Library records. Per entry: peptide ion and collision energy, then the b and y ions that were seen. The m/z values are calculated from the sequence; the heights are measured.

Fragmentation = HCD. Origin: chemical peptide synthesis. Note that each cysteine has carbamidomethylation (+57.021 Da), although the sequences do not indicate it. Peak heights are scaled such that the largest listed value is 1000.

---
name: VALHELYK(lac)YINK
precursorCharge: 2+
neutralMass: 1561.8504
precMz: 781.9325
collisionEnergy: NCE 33
mzs: [147.113, 171.113, 261.156, 374.240, 537.303, 640.338, 696.880, 737.419, 826.446, 900.483, 1013.567]
intensities: [278, 79, 467, 323, 487, 104, 117, 460, 76, 1000, 877]
annotation: ["y1", "b2", "y2", "y3", "y4", "y9++", "y10++", "y5", "b7", "y6", "y7"]

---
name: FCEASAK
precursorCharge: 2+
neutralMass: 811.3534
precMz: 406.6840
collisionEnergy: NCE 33
mzs: [147.113, 218.150, 308.106, 437.149]
intensities: [505, 12, 539, 1000]
annotation: ["y1", "y2", "b2", "b3"]

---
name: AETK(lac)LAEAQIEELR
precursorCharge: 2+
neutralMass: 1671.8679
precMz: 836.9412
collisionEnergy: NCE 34
mzs: [175.119, 201.087, 288.203, 302.135, 417.246, 502.251, 546.288, 615.335, 659.372, 686.372, 686.378, 787.431, 858.468, 987.511, 1058.548, 1171.632, 1371.748, 1472.796]
intensities: [180, 177, 138, 39, 94, 85, 93, 44, 99, 33, 33, 125, 410, 411, 1000, 689, 65, 57]
annotation: ["y1", "b2", "y2", "b3", "y3", "b4", "y4", "b5", "y5", "b6", "y11++", "y6", "y7", "y8", "y9", "y10", "y11", "y12"]

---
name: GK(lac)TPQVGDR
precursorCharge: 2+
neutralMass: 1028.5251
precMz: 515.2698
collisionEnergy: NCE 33
mzs: [175.119, 258.145, 290.146, 336.177, 347.167, 359.193, 386.701, 446.236, 574.294, 671.347, 772.395]
intensities: [150, 368, 12, 176, 107, 306, 42, 112, 85, 1000, 499]
annotation: ["y1", "b2", "y2", "y6++", "y3", "b3", "y7++", "y4", "y5", "y6", "y7"]

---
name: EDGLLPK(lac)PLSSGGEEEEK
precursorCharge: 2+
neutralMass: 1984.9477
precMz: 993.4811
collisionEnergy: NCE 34
mzs: [147.113, 245.077, 276.155, 302.098, 415.182, 534.241, 681.325, 720.305, 729.852, 777.326, 786.394, 864.358, 951.390, 1064.474, 1161.527, 1361.643, 1458.696]
intensities: [71, 34, 52, 392, 174, 35, 34, 44, 80, 94, 41, 97, 215, 46, 1000, 77, 507]
annotation: ["y1", "b2", "y2", "b3", "b4", "y4", "y12++", "y6", "y13++", "y7", "y14++", "y8", "y9", "y10", "y11", "y12", "y13"]

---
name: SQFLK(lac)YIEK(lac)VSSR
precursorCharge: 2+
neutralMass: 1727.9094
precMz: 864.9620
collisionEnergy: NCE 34
mzs: [175.119, 216.098, 262.151, 349.183, 363.166, 448.251, 476.250, 627.340, 648.367, 676.366, 777.410, 839.430, 890.494, 952.514, 1053.557, 1253.674, 1366.758, 1513.826]
intensities: [89, 659, 54, 194, 430, 157, 69, 8, 214, 40, 361, 25, 424, 8, 1000, 631, 316, 236]
annotation: ["y1", "b2", "y2", "y3", "b3", "y4", "b4", "y9++", "y5", "b5", "y6", "b6", "y7", "b7", "y8", "y9", "y10", "y11"]